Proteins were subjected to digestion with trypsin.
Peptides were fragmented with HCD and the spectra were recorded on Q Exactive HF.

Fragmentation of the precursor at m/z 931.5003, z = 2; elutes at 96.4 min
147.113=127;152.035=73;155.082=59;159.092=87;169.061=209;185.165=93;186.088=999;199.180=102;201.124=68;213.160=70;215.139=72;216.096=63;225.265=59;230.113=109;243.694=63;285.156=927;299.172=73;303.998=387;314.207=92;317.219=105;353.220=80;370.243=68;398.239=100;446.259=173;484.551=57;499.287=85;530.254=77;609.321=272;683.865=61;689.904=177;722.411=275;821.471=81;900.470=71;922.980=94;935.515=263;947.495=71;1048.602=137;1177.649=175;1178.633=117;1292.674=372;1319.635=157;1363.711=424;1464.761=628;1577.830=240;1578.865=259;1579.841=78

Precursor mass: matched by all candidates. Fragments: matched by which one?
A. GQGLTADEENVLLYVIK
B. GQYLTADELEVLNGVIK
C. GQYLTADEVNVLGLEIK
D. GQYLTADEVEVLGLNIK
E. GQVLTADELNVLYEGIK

Result: E, GQVLTADELNVLYEGIK. Matching the b and y ions to the spectrum gives 2 for A, 2 for B, 2 for C, 2 for D and 17 for E.

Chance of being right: 0.99
Fragment ions:
y1: 147.113
b2-NH3: 169.061
int VL-CO: 185.165
b2: 186.088
int VL: 213.160
int LT: 215.139
b3: 285.156
int VLT: 314.207
y3: 317.219
a4: 370.243
b4: 398.239
y4: 446.259
b5: 499.287
y5: 609.321
y6: 722.411
y7: 821.471
precursor-NH3++: 922.980
y8: 935.515
y9: 1048.602
y10: 1177.649
y11: 1292.674
y12: 1363.711
y13: 1464.761
y14: 1577.830